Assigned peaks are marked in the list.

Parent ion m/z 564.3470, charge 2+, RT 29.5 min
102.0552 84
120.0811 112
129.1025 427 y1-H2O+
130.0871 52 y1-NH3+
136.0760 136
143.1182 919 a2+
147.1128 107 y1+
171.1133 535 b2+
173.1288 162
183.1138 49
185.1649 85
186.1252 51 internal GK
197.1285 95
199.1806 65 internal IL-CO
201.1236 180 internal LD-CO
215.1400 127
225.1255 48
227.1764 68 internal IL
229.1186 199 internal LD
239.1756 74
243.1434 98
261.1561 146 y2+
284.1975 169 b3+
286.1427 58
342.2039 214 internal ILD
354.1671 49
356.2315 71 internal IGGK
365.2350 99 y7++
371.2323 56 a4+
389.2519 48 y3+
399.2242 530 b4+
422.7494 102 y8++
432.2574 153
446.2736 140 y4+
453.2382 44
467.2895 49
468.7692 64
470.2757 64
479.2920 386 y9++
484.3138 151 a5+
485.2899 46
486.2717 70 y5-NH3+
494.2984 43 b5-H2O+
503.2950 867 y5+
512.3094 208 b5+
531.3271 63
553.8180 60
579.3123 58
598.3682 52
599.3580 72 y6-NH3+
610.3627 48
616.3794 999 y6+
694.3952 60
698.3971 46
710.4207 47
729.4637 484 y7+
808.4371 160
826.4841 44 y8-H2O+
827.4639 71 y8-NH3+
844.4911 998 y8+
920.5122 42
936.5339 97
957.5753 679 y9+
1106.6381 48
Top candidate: GILDIIGGKNK
Probability: 99%
Share of listed intensity explained: 80%
Bond coverage: 9 of 10
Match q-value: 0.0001

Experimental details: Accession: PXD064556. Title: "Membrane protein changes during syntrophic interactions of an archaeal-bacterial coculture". The study's record names Nitratidesulfovibrio vulgaris str. Hildenborough and Methanococcus maripaludis S2. Protease used: trypsin. The spectra come from Orbitrap Exploris 480, and fragmentation was by HCD.